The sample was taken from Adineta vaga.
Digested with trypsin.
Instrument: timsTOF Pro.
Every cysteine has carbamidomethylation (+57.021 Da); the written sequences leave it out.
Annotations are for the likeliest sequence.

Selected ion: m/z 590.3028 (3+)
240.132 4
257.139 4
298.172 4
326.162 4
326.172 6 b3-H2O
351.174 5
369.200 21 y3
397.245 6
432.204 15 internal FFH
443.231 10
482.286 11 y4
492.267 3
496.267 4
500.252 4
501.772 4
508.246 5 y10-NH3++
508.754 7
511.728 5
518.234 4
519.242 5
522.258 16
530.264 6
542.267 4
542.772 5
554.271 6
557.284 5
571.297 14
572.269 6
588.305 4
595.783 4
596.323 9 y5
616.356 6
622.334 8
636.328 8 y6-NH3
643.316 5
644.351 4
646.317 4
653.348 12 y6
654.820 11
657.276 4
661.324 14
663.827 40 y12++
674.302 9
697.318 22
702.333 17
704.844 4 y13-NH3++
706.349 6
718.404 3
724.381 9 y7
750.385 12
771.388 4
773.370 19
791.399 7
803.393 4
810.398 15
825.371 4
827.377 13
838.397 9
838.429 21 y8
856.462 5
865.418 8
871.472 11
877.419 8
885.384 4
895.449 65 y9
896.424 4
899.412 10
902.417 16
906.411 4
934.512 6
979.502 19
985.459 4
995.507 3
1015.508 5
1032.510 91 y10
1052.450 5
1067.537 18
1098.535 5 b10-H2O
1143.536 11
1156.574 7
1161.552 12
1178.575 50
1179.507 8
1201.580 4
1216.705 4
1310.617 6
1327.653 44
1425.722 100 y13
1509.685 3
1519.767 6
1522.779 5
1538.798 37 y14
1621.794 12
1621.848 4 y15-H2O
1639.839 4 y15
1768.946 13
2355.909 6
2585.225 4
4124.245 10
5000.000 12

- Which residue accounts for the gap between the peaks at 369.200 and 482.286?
  Here the gap is 113.086, a match for leucine or isoleucine (L/I) with its residue mass of 113.084.

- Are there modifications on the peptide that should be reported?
  None to report.

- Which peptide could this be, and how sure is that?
  ETLVFFHGNAGNIGHR - confident, 99%

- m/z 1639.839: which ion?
  Assignment for m/z 1639.839: y15, i.e. the last 15 residues (TLVFFHGNAGNIGHR), charge 1+.

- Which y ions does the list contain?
  y3, y4, y5, y6, y7, y8, y9, y10, y12, y13, y14 and y15.

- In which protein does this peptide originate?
  Serine aminopeptidase S33 domain-containing protein (EDS130_LOCUS16874, A0A814JLF1, Adineta ricciae), residues 77 to 92; it is shared, with other genes numbering 2.

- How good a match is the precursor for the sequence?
  Calculation gives m/z 590.3008, hence an error of +3.4 ppm.